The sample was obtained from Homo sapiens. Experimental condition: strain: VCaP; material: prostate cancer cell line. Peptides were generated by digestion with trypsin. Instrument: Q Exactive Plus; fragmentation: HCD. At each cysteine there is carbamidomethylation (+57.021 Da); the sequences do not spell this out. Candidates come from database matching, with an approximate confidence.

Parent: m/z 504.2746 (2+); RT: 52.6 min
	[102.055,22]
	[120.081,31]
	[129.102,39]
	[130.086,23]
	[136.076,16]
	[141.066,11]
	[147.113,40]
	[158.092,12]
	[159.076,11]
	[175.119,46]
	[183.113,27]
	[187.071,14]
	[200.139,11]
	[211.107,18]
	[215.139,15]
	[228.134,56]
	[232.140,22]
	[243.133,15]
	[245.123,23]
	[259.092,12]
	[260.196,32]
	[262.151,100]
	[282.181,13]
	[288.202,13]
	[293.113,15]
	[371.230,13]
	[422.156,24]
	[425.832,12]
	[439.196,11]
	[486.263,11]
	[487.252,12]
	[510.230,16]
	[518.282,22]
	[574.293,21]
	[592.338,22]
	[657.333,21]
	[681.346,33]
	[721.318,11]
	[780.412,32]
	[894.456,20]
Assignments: y1 +K at 147.11, y2 +I at 260.20, y4 +EE at 518.28, y5 +Y at 681.35, y6 +V at 780.41, y7 +N at 894.46, b2 +LN at 228.13, y1-H2O at 129.10, y1-NH3 at 130.09, y3-H2O at 371.23, b2-NH3 at 211.11, a2 at 200.14, YEE internal at 422.16, Imm-E at 102.06, Imm-Y at 136.08
Best candidate: LNVYEEIK
Conf.: 99%
Alternatives: none
Calculated monoisotopic mass: 1006.5335 Da; Mass error: +1.1 ppm; Explained intensity: 44%; Cleavages seen: 6 of 7; Taxon: Homo sapiens; Precursor neutral mass: 1006.535 Da